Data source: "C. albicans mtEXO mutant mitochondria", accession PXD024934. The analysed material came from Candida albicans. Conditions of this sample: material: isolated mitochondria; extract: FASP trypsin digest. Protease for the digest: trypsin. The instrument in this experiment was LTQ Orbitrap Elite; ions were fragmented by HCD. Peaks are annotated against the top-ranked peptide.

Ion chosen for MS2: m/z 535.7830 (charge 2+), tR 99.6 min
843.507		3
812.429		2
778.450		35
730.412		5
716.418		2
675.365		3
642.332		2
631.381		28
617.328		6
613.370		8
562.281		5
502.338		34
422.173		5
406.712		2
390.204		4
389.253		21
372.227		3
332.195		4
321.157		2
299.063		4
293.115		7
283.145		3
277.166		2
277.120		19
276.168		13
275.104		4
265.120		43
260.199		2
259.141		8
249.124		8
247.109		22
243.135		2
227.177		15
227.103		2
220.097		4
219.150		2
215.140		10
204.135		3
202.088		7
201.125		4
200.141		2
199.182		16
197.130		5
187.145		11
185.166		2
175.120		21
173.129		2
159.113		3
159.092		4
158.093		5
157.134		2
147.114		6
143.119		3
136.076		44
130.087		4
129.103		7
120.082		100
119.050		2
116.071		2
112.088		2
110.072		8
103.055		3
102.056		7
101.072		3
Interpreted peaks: 120.08 -> F immonium; 136.08 -> Y immonium; 265.12 -> a2+; 778.45 -> y6+; 502.34 -> y4+; 631.38 -> y5+; 175.12 -> y1+; 389.25 -> y3+; 277.12 -> internal-FE; 199.18 -> internal-LL-CO; 227.18 -> internal-LL; 276.17 -> y2+; 187.15 -> internal-LT-CO; 215.14 -> internal-LT; 613.37 -> y5-H2O+; 249.12 -> internal-FE-CO; 259.14 -> y2-NH3+; 293.12 -> b2+; 102.06 -> a1+; 422.17 -> b3-H2O+; 158.09 -> y1-NH3+; 197.13 -> internal-LT-H2O; 275.10 -> b2-H2O+; 390.20 -> internal-FEL; 372.23 -> y3-NH3+; 243.14 -> internal-EL; 112.09 -> R-NH3 immonium
Rank 1: EYFELLTR (prob. 0.99)
PTMs: none
Elemental formula: C50H75N11O15
Monoisotopic mass: 1069.5444 Da
Precursor mass error: +6.6 ppm
Share of listed intensity explained: 77%
Organism: Candida albicans
Observed mass: 1069.551 Da
Order taken from the database: E1-Y2